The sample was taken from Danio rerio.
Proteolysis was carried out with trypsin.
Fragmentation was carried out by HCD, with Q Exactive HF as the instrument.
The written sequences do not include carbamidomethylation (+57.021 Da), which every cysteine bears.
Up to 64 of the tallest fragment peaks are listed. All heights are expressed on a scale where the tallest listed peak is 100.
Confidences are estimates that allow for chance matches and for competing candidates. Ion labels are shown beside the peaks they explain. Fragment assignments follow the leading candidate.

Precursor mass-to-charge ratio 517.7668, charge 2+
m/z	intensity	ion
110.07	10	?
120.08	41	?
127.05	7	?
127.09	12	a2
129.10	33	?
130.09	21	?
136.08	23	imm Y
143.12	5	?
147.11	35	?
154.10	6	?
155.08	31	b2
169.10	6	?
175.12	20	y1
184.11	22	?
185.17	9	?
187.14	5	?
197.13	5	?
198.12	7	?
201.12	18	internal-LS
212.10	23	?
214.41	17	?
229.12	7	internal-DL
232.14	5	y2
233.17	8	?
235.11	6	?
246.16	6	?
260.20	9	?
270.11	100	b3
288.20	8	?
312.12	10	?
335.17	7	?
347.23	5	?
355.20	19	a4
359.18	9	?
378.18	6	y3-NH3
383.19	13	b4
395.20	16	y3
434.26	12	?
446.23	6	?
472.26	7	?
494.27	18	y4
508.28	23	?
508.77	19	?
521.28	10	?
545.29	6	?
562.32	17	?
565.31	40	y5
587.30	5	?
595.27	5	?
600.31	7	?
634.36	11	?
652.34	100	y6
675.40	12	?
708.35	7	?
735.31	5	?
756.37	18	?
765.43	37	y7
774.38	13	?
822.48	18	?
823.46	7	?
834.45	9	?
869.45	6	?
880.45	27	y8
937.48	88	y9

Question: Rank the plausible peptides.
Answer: PGDLSAVYGR [99%]

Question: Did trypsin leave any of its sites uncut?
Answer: No site was missed.

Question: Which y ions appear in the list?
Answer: y1, y2, y3, y4, y5, y6, y7, y8 and y9.

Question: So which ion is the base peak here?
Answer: The peak at m/z 270.11 is the ion b3, which here means the first 3 residues (PGD), charge 1+.

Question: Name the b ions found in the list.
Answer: b2, b3 and b4.